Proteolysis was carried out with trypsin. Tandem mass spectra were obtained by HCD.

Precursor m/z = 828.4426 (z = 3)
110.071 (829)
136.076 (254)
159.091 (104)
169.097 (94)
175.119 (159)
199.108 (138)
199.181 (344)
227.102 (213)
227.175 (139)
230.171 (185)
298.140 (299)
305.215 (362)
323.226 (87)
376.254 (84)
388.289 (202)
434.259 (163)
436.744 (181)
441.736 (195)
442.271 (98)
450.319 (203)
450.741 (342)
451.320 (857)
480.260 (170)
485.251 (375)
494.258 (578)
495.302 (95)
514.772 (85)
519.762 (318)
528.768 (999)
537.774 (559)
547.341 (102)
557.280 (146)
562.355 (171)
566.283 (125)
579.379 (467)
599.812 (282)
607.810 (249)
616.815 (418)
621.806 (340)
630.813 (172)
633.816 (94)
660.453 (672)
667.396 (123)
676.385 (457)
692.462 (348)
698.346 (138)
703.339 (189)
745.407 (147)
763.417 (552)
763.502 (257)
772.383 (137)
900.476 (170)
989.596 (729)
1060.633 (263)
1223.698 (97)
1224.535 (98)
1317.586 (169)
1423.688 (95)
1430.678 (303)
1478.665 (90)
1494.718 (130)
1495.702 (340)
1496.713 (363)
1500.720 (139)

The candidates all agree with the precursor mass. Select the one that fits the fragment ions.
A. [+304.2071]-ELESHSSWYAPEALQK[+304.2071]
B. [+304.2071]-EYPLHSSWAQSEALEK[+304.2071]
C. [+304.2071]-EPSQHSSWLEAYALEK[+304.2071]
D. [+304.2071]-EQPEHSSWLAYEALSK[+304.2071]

The answer is A, [+304.2071]-ELESHSSWYAPEALQK[+304.2071]. Per candidate, the matched b and y ions number 19 for A, 2 for B, 2 for C and 2 for D.

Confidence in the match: confident, 99%
Matched peaks: 110.071 = immonium H, 136.076 = immonium Y, 159.091 = immonium W, 169.097 = internal AP, 199.108 = internal PE-CO, 227.102 = internal PE, 298.140 = internal APE, 305.215 = cleaved tag, 434.259 = b1, 441.736 = b5-H2O^2+, 450.741 = b5^2+, 451.320 = y1, 485.251 = b6-H2O^2+, 494.258 = b6^2+, 495.302 = y6^2+, 528.768 = b7-H2O^2+, 537.774 = b7^2+, 547.341 = b2, 562.355 = y2-NH3, 579.379 = y2, 621.806 = b8-H2O^2+, 630.813 = b8^2+, 676.385 = b3, 692.462 = y3, 703.339 = b9-H2O^2+, 745.407 = b4-H2O, 763.417 = b4, 763.502 = y4, 900.476 = b5, 989.596 = y6, 1060.633 = y7, 1223.698 = y8, 1423.688 = b9, 1494.718 = b10